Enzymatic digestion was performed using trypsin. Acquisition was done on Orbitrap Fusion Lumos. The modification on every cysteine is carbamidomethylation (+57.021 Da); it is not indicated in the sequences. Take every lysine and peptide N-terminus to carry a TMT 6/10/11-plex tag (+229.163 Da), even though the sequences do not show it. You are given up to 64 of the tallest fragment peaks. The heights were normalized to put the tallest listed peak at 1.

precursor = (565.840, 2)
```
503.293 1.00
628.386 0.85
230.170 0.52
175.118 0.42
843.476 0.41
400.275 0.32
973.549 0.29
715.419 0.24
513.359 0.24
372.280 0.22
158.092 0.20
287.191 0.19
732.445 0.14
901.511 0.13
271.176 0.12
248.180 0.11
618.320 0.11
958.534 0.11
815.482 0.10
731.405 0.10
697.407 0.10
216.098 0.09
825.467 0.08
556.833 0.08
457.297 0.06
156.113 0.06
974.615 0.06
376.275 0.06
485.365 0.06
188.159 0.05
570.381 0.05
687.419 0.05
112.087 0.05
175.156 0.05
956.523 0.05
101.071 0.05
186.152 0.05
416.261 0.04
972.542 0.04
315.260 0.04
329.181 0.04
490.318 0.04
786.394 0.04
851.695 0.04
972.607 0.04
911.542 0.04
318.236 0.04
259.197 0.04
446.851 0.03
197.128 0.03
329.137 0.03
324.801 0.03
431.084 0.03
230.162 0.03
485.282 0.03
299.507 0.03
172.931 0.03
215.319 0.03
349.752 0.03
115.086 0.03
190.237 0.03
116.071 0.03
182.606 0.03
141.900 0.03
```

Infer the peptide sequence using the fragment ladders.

The precursor, m/z 565.840 with charge state 2+, has neutral mass 1129.665 Da.

Here is the y series, read from the C-terminus and starting from water plus a proton (19.018):
y1 175.118: +156.100 = R
y3 416.261: +241.143 = a gap that may be L/I + Q (this step gives no order)
y4 503.293: +87.032 = S
y5 618.320: +115.027 = D
y6 731.405: +113.085 = L/I
Subtracting the last y ion from MH+: 399.27 = a gap that may be A + V, or G + L/I, after taking off the terminal +229.16 (this step gives no order)

b ions read from the N-terminal end; the starting point is a proton (1.007):
b1 287.191: +286.184 = G with the terminal +229.16
b2 400.275: +113.084 = L/I
b3 513.359: +113.084 = L/I
b4 628.386: +115.027 = D
b5 715.419: +87.033 = S
b6 843.476: +128.057 = Q
Remaining mass between the last b ion and MH+ - H2O: 269.19 = a gap that may be L/I + R (this step gives no order)

Joining the ladders at b 843.476 and y 175.118: 113.09 = L/I

The matching sequence is GIIDSQIR, which has a calculated mass of 1129.666 Da. These steps cannot tell L from I.

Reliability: very strong
Peak assignments: [(101.07, "Imm-Q"), (112.09, "Imm-R-NH3"), (158.09, "y1-NH3"), (175.12, "y1"), (216.10, "int(SQ)"), (230.17, "intact tag"), (259.20, "a1"), (271.18, "y2-NH3"), (287.19, "b1"), (329.18, "int(SQI)"), (372.28, "a2"), (400.28, "b2"), (416.26, "y3"), (485.28, "y4-H2O"), (485.37, "a3"), (503.29, "y4"), (513.36, "b3"), (556.83, "precursor-H2O++"), (618.32, "y5"), (628.39, "b4"), (687.42, "a5"), (697.41, "b5-H2O"), (715.42, "b5"), (731.41, "y6"), (815.48, "a6"), (825.47, "b6-H2O"), (843.48, "b6")]